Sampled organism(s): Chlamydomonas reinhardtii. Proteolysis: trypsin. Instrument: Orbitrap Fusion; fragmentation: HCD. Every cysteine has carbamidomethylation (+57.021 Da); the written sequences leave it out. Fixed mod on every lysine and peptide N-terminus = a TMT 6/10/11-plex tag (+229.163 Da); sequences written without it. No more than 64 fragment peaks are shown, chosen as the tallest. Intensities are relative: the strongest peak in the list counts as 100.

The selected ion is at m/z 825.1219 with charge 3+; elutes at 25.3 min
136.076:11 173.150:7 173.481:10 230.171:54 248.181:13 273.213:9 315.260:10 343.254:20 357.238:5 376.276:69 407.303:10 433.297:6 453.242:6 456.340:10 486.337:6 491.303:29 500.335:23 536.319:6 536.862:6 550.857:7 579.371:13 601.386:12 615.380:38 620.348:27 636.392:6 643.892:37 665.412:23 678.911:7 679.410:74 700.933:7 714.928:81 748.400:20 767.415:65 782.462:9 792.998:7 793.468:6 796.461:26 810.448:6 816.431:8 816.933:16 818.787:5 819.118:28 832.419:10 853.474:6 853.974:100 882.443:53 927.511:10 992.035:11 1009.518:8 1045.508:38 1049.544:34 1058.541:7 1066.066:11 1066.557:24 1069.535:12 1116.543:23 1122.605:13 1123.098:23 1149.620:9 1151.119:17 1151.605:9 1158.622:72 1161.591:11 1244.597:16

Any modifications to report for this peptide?
No, none to report.

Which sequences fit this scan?
LLKGETEGAAYDFEDK
Confidence: 99%

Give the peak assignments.
imm Y 136.08, tag ion 230.17, a(1) 315.26, b(1) 343.25, y(1) 376.28, b(3) 2+ 407.30, b(2) 456.34, y(2) 491.30, b(5) 2+ 500.34, b(6) 2+ 550.86, b(7) 2+ 615.38, y(3) 620.35, b(8) 2+ 643.89, b(9) 2+ 679.41, b(10) 2+ 714.93, y(4) 767.42, b(11) 2+ 796.46, parent-H2O 3+ 819.12, b(12) 2+ 853.97, y(5) 882.44, b(13) 2+ 927.51, b(14) 2+ 992.04, y(14) 2+ 1009.52, y(6) 1045.51, b(15) 2+ 1049.54, y(7) 1116.54, y(9) 1244.60

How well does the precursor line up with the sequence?
m/z calculated: 825.1192. Resulting error: +3.3 ppm.

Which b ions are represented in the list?
b1, b2, b3, b5, b6, b7, b8, b9, b10, b11, b12, b13, b14 and b15.

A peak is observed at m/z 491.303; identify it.
The ion y(2) gives the peak at m/z 491.303; it corresponds to the last 2 residues (DK), charge 1+.